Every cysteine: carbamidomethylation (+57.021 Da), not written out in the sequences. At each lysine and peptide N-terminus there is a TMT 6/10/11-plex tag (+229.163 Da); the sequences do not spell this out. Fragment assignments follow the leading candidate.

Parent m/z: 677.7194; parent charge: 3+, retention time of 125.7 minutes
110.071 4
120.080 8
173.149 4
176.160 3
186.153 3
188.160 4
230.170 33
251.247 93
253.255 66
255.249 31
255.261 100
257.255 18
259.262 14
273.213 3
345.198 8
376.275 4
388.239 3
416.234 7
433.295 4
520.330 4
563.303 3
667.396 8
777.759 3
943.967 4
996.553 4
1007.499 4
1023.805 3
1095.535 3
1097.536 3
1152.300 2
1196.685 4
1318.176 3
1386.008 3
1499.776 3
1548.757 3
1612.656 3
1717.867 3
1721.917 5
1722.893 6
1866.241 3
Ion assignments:
m/z 230.170: whole tag
m/z 667.396: y4
m/z 120.080: immonium F
m/z 345.198: b1
m/z 416.234: b2
m/z 433.295: y2
m/z 520.330: y3
m/z 996.553: y7
m/z 376.275: y1
m/z 563.303: b3
m/z 388.239: a2
Call: DAFDKESLFSGK - highly likely, 90%
Calculated monoisotopic mass: 2030.1293 Da; Mass error: +3.5 ppm; Intensity explained: 18%; Bond coverage: 8 of 11; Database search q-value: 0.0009; From protein: Programmed cell death 6-interacting protein (MGAL_10B068196, A0A8B6D9E3); Location: 95-106; Precursor neutral mass: 2030.136 Da; Residues the ladder does not order: D4-K5, E6-L8

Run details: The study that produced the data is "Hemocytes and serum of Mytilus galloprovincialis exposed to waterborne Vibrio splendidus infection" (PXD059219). The sample originates from Mytilus galloprovincialis. Sample conditions: run type: fraction series; material: hemocytes; tmt mix: 5 control and 5 Vibrio splendidus infected pools; fraction: high pH fraction 6. Digestion protease: trypsin. The instrument was LTQ Orbitrap Elite.